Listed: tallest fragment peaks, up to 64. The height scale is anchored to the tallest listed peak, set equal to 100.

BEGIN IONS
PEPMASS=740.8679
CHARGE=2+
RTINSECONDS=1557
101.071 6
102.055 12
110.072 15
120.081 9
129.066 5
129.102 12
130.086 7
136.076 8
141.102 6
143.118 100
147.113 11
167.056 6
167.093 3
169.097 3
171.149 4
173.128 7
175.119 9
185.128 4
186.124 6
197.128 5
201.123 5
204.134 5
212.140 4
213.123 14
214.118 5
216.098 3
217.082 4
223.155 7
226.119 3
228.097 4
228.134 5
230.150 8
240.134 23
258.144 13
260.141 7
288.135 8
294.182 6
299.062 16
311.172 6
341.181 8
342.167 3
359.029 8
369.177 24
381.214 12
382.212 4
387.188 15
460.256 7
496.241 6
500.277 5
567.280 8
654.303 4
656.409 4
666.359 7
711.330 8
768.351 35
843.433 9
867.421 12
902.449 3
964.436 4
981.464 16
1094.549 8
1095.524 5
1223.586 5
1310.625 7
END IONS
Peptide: [Carbamidomethyl]-LSEINVGGSADSFK
Confidence: highly likely
Precursor mass error: +0.5 ppm; Cleavages seen: 13 of 13; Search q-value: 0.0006; Neutral mass: 1479.721 Da; Stretches of unproven order: none
Labelled peaks:
imm. E 102.06
imm. F 120.08
y1-H2O 129.10
y1-NH3 130.09
a1 143.12
y1 147.11
internal NV-CO 186.12
internal NV 214.12
internal GSA 216.10
internal SE 217.08
internal IN 228.13
a2 230.15
b2-H2O 240.13
b2 258.14
y2 294.18
b3-H2O 369.18
y3 381.21
b3 387.19
y4 496.24
b4 500.28
y5 567.28
y6 654.30
y7 711.33
y8 768.35
y9 867.42
y10-NH3 964.44
y10 981.46
y11 1094.55
y12 1223.59
y13 1310.63

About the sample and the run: Derived from Methylomonas sp. Protein cleavage by trypsin. Fragmentation: HCD; instrument: Q Exactive Plus.